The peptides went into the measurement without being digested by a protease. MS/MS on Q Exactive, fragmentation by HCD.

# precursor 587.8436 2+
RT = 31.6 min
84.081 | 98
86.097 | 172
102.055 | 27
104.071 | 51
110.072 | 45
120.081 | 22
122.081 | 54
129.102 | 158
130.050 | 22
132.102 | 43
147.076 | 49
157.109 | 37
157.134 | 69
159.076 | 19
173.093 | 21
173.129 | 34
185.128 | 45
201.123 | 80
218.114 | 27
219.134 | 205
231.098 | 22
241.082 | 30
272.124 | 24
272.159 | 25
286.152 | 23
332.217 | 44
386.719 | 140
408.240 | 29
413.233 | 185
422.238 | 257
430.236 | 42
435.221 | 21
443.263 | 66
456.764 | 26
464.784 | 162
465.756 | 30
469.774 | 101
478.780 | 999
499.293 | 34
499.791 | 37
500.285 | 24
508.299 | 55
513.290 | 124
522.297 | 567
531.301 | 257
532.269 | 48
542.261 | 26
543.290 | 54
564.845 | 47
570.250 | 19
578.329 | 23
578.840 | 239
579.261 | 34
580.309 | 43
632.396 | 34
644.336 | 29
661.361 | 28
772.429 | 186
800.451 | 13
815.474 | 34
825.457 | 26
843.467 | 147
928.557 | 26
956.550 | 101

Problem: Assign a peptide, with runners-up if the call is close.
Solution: {"REKETKALSL": 0.99}

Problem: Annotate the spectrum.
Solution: b8++ = 478.78 | b9++ = 522.30 | b7++ = 422.24 | p-H2O++ = 578.84 | y2 = 219.13 | b6 = 772.43 | b7-H2O++ = 413.23 | imm(L/I) = 86.10 | b7 = 843.47 | b6++ = 386.72 | b9-H2O++ = 513.29 | b8-H2O++ = 469.77 | b8 = 956.55 | imm(K-NH3) = 84.08 | y2-H2O = 201.12 | internal AL-CO = 157.13 | b4 = 543.29 | internal AL = 185.13 | y3 = 332.22 | y1 = 132.10 | y6 = 632.40 | a7 = 815.47 | b5 = 644.34 | imm(E) = 102.06 | a8 = 928.56 | b7-H2O = 825.46 | internal ALS = 272.16 | b2 = 286.15 | internal ET = 231.10